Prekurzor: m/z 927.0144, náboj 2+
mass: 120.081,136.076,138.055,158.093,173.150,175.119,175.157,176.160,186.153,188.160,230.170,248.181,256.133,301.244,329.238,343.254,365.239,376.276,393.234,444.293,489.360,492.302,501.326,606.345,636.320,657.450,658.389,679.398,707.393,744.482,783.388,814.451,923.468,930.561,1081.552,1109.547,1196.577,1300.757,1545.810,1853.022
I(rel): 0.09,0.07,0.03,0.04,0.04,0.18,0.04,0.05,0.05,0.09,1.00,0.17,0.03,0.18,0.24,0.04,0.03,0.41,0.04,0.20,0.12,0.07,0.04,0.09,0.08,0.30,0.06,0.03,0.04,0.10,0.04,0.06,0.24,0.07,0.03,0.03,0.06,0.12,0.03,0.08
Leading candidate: (tmt)-VYNTSDWTPAIK(tmt)
Est. probability: 0.99
Mods: a TMT 6/10/11-plex tag on the N-terminus and a TMT 6/10/11-plex tag on K12
Formula: C80[13C]8H135N17[15N]2O24
Calculated mass: 1852.0136 Da
Matched intensity: 57%
Bond coverage: 7 of 11
Order not fixed by the main ion series: S5-T8, P9-A10
Annotation:
imm Y 136.076
cleaved tag 230.170
a1 301.244
b1 329.238
y1 376.276
y2 489.360
b2 492.302
b3 606.345
y4 657.450
a4 679.398
b4 707.393
b8 1196.577
p 1853.022

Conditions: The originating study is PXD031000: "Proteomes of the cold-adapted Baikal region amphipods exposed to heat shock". The sample: organism: Eulimnogammarus verrucosus; material: whole body; mixed conditions: heat shock (24.6 °C, 24 h), control 6 °C before and after exposition, pooled reference. The protease here was trypsin. Mass spectrometer used: Q Exactive. Fragments with a clear isotope pattern were recalculated as singly charged ions.